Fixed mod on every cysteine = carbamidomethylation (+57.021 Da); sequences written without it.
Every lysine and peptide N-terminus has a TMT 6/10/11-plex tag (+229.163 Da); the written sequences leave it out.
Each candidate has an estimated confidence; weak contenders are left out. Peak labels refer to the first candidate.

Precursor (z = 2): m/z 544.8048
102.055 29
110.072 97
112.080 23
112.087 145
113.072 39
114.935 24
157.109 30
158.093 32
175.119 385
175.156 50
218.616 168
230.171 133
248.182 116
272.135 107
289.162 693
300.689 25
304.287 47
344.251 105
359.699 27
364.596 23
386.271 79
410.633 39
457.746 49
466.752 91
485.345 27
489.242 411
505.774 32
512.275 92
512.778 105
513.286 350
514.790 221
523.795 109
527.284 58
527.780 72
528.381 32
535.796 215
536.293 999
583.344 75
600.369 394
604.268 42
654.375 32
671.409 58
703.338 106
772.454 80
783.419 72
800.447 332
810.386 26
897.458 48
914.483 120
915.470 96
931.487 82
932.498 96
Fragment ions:
175.119 y_1 +R
289.162 y_2 +N
489.242 y_4 +AE
604.268 y_5 +D
703.338 y_6 +V
386.271 b_1 +R
485.345 b_2 +V
600.369 b_3 +D
671.409 b_4 +A
800.447 b_5 +E
914.483 b_6 +N
457.746 b_6^2
157.109 y_1-H2O
158.093 y_1-NH3
272.135 y_2-NH3
583.344 b_3-NH3
654.375 b_4-NH3
783.419 b_5-NH3
897.458 b_6-NH3
772.454 a_5
535.796 precursor-H2O^2
536.293 precursor-NH3^2
102.055 imm(E)
112.087 imm(R-NH3)
230.171 cleaved tag
Top hit: RVDAENR
Estimated confidence: very high, 99%
Modified residues: only the fixed ones
Elemental formula: C41[13C]4H78N15[15N]O15
Monoisotopic mass: 1087.5937 Da
Precursor error: +1.2 ppm
Explained intensity: 68%
Bond coverage: 6 of 6

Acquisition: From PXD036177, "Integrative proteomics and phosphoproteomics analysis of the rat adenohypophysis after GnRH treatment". Derived from Rattus norvegicus. Sample details: material: adenohypophysis; multiplexed conditions: negative control and GnRH (gonadorelin) treated. Digest: trypsin. MS/MS on Q Exactive HF, fragmentation by HCD.